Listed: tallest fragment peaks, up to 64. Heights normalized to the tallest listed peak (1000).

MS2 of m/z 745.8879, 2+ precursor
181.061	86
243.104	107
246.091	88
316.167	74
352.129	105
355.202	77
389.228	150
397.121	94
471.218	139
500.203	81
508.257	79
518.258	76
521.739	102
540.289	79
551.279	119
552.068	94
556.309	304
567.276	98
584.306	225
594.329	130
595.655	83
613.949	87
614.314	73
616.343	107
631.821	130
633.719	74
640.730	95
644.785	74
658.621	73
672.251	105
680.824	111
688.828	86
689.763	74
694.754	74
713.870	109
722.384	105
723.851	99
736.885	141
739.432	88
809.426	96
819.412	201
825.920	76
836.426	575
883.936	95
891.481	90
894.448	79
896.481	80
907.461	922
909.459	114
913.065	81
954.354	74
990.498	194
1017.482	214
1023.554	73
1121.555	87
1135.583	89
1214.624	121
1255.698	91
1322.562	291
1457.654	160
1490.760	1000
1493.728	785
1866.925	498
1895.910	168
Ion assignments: b4 471.22, a5 556.31, b5-NH3 567.28, b5 584.31, y6 594.33, y12++ 631.82, y13-NH3++ 680.82, y7 722.38, p-H2O++ 736.89, y8-NH3 819.41, y8 836.43, y9 907.46, p 1490.76
Putative peptide: LDQNLANQGSFGVK
Certainty: 90%
Close rivals: n/a
Modifications: none
Chemical formula: C64H103N19O22
Mass error: +5.9 ppm
Intensity explained: 39%
Cleavages seen: 6 of 13
Species: Flavobacterium johnsoniae
Measured neutral mass: 1489.761 Da
Specificity: one end was not made by the enzyme
Order taken from the database: L1-D2, Q3-N4, G9-K14

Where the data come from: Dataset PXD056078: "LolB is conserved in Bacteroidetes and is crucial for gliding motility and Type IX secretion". Sample source (organism): Flavobacterium johnsoniae. Digest: trypsin. Tandem mass spectra were obtained on timsTOF Pro.